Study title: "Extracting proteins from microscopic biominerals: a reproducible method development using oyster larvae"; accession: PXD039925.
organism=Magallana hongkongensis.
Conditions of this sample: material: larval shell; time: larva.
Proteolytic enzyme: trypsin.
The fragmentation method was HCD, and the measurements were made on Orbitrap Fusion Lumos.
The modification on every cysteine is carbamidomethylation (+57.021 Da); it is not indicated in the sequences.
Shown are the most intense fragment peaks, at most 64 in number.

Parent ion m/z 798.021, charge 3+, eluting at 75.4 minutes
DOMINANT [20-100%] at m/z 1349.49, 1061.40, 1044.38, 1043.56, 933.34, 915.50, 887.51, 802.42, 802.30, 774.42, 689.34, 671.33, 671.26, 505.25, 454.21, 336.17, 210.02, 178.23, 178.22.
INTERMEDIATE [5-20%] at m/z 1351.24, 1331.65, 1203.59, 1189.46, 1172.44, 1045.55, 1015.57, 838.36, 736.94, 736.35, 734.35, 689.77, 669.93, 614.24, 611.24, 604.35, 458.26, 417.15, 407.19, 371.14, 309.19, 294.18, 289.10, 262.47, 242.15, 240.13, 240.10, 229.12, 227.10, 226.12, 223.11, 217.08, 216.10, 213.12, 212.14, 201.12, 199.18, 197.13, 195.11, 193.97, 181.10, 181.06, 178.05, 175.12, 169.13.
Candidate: RYANPSLLQCQQMMGCCFK
Match confidence: 0.99
Alternatives: none close
Modifications: only the fixed ones; Chemical formula: C99H158N30O29S5; Share of listed intensity explained: 61%; Cleavages seen: 13 of 18; Order not fixed by the main ion series: R1-N4, P5-S6, F18-K19
Marked peaks:
802.42 b7
915.50 b8
802.30 y6
671.26 y5
505.25 b4
933.34 y7
1043.56 b9
336.17 b6-18^2
887.51 a8
454.21 y3
1349.49 y10
689.34 b6
671.33 b6-18
1044.38 y8-17
774.42 a7
1061.40 y8
1189.46 y9
417.15 int QCQ
289.10 int QC
1331.65 b11
614.24 y4
1172.44 y9-17
242.15 int LQ
1203.59 b10
294.18 y2
1015.57 a9
458.26 b8^2
201.12 int SL